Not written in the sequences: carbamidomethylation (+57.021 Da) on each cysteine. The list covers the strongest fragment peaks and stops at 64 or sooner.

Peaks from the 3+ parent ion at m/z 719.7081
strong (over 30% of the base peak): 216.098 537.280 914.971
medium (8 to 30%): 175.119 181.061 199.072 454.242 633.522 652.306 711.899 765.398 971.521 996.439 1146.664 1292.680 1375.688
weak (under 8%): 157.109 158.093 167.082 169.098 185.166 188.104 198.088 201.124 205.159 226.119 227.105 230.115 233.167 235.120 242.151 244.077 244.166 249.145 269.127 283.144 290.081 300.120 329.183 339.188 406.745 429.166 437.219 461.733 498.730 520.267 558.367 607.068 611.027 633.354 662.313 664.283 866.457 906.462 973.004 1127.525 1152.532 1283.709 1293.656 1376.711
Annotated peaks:
- 175.12: y1
- 537.28: y4
- 652.31: y5
- 765.40: y6
- 1375.69: y12
- 914.97: y16^2
- 971.52: y17^2
- 216.10: b2
- 329.18: b3
- 1293.66: b12
- 157.11: y1-H2O
- 158.09: y1-NH3
- 906.46: y16-NH3^2
- 198.09: b2-H2O
- 199.07: b2-NH3
- 188.10: a2
- 169.10: int PA
- 242.15: int QI
- 454.24: int PAER
Sequences that fit:
1. SQIPAERPTAQNVLDAYQR: secure
Monoisotopic mass: 2156.0974 Da
Matched intensity: 67%
Backbone bonds with an ion: 8 of 18
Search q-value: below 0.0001
Protein match: Protein O-mannose kinase (Pomk, Q3TUA9)
Location: 314-332
Organism: Mus musculus
Observed mass: 2156.102 Da
Stretches of unproven order: S1-Q2, P4-R7, P8-N12, A16-Q18

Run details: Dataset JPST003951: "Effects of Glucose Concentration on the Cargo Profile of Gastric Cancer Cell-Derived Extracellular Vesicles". Sample source (organism): Mus musculus. Sample details: strain: GAN-KP gastric cancer cells; material: extracellular vesicles from conditioned medium. Proteins were subjected to digestion with trypsin. Instrument for these spectra: Q Exactive.